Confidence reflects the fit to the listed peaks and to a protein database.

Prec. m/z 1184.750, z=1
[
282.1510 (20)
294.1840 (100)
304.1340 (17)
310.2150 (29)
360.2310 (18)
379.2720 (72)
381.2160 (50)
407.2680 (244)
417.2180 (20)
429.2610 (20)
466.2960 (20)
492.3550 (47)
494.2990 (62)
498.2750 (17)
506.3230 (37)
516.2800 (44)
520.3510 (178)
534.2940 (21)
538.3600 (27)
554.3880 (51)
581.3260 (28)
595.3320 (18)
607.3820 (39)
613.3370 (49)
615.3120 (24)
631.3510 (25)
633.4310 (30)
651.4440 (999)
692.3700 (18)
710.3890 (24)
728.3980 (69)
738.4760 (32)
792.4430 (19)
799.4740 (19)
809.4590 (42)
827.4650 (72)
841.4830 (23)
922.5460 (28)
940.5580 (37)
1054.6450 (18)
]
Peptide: VLFSSPPVILL (0.99)
Calculated mass: 1183.7216 Da | Matched intensity: 79% | Bond coverage: 7 of 10 | Protein's organism: Homo sapiens | Observed mass: 1183.743 Da | Order not shown by the fragments: V1-F3
Peak identities:
mz,ion
651.44,y(6)
407.27,internal PPVI
520.35,internal PPVIL
294.18,internal PPV
827.47,b(8)
728.40,b(7)
554.39,y(5)
381.22,internal SPPV
613.34,b(6)-18
516.28,b(5)-18
809.46,b(8)-18
940.56,b(9)
738.48,y(7)
310.22,internal PVI
922.55,b(9)-18
631.35,b(6)
710.39,b(7)-18
534.29,b(5)
799.47,a(8)
360.23,b(3)

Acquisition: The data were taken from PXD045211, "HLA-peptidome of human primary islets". In terms of species, the sample is from Homo sapiens. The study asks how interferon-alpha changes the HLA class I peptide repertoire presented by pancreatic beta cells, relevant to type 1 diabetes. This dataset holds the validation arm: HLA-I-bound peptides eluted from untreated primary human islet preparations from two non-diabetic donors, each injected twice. Sample details: material: pancreatic islets; clinical group: non-diabetic donor; treatment: none (untreated); extract: HLA class I-bound peptides (W6/32 immunoprecipitation). Protease: none. Source instrument: timsTOF SCP.